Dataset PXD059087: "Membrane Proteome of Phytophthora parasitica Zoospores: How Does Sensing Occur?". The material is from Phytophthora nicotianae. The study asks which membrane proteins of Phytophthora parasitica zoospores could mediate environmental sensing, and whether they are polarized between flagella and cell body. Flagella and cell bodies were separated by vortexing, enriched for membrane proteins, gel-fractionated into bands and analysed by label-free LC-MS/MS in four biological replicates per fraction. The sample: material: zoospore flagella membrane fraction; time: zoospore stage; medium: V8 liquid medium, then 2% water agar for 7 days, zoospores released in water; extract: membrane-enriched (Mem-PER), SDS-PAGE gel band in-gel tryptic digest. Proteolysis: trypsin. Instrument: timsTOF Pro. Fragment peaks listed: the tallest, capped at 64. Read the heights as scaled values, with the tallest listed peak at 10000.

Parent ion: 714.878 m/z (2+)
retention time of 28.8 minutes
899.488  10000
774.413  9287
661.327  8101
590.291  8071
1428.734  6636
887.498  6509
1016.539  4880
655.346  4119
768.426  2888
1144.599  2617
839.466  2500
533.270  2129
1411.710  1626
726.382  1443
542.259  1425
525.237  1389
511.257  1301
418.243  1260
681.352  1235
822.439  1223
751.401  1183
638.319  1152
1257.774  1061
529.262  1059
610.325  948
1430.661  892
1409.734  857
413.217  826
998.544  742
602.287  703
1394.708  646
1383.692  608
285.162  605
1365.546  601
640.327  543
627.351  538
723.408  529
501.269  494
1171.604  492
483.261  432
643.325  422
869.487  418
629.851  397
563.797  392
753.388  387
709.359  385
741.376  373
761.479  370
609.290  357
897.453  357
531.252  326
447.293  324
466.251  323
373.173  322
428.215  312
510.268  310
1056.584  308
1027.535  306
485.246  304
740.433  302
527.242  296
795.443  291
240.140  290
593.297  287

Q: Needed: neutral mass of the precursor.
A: (m/z − 1.00728) × 2 = 1427.741 Da.

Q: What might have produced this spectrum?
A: GNIQELLAGN[+0.9840]ATAR
ID confidence: very strong, 99%
Other contenders: nothing close

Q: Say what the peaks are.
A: y8 (774.413), y7 (661.327), y6 (590.291), y9 (887.498), y10 (1016.539), b6 (655.346), b7 (768.426), y11 (1144.599), b8 (839.466), y5 (533.270), b5 (542.259), b5-NH3 (525.237), y4 (418.243), b8-NH3 (822.439), b7-NH3 (751.401), b6-NH3 (638.319), b4 (413.217), a6 (627.351), y9-H2O (869.487), y11-H2O^2+ (563.797), a7 (740.433)

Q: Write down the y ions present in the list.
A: y4, y5, y6, y7, y8, y9, y10 and y11.